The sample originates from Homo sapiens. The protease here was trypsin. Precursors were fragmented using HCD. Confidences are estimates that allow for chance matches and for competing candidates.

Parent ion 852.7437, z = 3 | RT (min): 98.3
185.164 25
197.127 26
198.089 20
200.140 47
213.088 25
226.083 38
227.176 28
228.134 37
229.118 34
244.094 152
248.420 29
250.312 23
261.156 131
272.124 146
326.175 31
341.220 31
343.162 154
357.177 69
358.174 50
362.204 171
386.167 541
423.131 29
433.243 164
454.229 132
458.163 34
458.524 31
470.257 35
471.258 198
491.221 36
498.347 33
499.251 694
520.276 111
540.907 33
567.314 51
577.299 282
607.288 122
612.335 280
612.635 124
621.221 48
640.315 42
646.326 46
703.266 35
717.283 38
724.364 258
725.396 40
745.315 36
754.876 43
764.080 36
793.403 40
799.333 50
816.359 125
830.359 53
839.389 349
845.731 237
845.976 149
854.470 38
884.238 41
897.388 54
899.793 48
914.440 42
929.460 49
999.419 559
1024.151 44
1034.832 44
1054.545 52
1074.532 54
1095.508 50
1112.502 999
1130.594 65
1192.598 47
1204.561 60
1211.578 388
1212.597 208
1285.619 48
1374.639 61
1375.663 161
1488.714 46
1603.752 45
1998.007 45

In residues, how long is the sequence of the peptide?
Number of residues: 23.

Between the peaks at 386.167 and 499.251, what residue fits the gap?
Gap: 113.084 | Match: leucine or isoleucine (L/I) | Residue mass: 113.084

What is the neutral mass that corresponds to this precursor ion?
With 1.00728 as the proton mass, (m/z − 1.00728) × 3 = 2555.209 Da.

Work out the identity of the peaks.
{"261.16": "y2 +NK", "362.20": "y3 +T", "433.24": "y4 +A", "520.28": "y5 +S", "577.30": "y6 +G", "724.36": "y7 +F", "839.39": "y8 +D", "999.42": "y9 +C[Carbamidomethyl]", "1112.50": "y10 +L", "1211.58": "y11 +V", "1374.64": "y12 +Y", "272.12": "b2 +[Carbamyl]-VE", "386.17": "b3 +N", "499.25": "b4 +I", "612.34": "b5 +L", "358.17": "a3", "471.26": "a4", "200.14": "int. NI-CO", "226.08": "int. EN-H2O", "227.18": "int. IL", "228.13": "int. NI", "244.09": "int. EN", "341.22": "int. NIL", "343.16": "int. LND", "357.18": "int. ENI", "423.13": "int. C[Carbamidomethyl]DF"}

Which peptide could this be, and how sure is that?
[Carbamyl]-VENILLNDGGNYVLC[Carbamidomethyl]DFGSATNK (prob. 99%)

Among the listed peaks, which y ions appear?
y2, y3, y4, y5, y6, y7, y8, y9, y10, y11 and y12.

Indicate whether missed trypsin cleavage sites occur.
There are none.

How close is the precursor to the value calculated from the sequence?
Against the calculated m/z of 852.7393, the error is +5.1 ppm.

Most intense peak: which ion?
m/z 1112.502: y10, the last 10 residues (LCDFGSATNK), charge 1+.